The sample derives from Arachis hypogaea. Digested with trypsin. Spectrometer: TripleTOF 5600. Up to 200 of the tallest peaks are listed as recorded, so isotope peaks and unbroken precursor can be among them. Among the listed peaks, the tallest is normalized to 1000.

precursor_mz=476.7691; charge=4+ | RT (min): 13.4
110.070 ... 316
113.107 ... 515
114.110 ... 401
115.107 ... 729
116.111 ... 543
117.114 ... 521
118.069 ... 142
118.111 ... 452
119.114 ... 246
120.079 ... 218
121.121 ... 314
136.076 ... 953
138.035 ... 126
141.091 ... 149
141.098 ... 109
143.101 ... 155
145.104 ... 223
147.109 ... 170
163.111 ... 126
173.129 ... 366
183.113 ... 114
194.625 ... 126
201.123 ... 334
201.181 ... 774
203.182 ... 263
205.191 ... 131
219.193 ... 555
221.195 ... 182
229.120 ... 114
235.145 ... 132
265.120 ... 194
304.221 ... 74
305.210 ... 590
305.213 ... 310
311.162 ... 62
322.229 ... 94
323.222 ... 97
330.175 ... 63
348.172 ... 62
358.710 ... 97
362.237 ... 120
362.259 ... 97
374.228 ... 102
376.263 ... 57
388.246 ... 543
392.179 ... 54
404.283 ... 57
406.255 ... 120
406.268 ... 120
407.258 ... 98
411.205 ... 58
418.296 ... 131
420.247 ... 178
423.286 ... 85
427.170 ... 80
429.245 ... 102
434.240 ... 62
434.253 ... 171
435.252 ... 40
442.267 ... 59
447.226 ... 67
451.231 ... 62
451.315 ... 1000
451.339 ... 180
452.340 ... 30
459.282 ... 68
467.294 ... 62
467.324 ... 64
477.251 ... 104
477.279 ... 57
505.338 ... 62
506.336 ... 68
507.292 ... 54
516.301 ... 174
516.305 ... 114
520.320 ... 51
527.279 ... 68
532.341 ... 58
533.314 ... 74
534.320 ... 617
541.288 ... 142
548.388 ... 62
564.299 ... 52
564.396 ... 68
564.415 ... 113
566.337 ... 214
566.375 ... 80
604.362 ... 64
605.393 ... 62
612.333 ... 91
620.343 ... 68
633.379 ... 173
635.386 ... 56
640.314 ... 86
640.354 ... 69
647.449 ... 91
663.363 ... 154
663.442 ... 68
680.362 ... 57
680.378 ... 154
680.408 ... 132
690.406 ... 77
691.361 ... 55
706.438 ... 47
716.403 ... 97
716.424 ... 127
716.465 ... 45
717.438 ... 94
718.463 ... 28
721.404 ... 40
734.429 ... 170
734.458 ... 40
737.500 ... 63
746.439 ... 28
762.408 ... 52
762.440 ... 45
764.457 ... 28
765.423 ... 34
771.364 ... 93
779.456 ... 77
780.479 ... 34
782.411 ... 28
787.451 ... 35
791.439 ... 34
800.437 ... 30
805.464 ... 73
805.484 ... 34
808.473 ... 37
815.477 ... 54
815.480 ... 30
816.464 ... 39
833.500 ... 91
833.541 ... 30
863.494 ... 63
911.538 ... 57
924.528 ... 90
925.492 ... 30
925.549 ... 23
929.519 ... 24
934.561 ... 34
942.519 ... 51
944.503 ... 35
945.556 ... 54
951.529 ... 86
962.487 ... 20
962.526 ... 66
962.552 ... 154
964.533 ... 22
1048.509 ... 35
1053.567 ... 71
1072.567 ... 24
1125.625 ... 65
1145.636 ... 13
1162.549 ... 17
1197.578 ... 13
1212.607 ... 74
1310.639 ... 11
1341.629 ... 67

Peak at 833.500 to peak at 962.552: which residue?
Observed 129.052, residue mass 129.043, matched to glutamate (E).

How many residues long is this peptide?
Residue count: 11.

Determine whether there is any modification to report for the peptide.
Yes, report an iTRAQ 8-plex tag on the N-terminus and an iTRAQ 8-plex tag on K11.

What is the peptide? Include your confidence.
{"[iTRAQ8plex]-TQVTVEYVNDK[iTRAQ8plex]": 0.99}

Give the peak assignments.
tag reporter (113.107), tag reporter (114.110), tag reporter (115.107), tag reporter (116.111), tag reporter (117.114), tag reporter (118.111), tag reporter (119.114), tag reporter (121.121), imm(Y) (136.076), whole tag (305.210), int(VEY) (392.179), b1 (406.255), y1 (451.315), b2-H2O (516.305), y6-H2O++ (527.279), b2 (534.320), y2 (566.337), a3 (605.393), b3 (633.379), y3-NH3 (663.363), y3 (680.378), a4 (706.438), b4-H2O (716.424), b4 (734.429), y4 (779.456), b5-H2O (815.480), b5-NH3 (816.464), b5 (833.500), y5-H2O (924.528), y5-NH3 (925.492), y5 (942.519), b6 (962.552), y6-H2O (1053.567), b7 (1125.625)

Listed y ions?
y1, y2, y3, y4 and y5.

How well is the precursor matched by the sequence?
The calculated m/z comes out at 476.7701, for an error of -2.1 ppm.

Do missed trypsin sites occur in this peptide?
No site was missed.

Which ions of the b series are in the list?
b1, b2, b3, b4, b5, b6 and b7.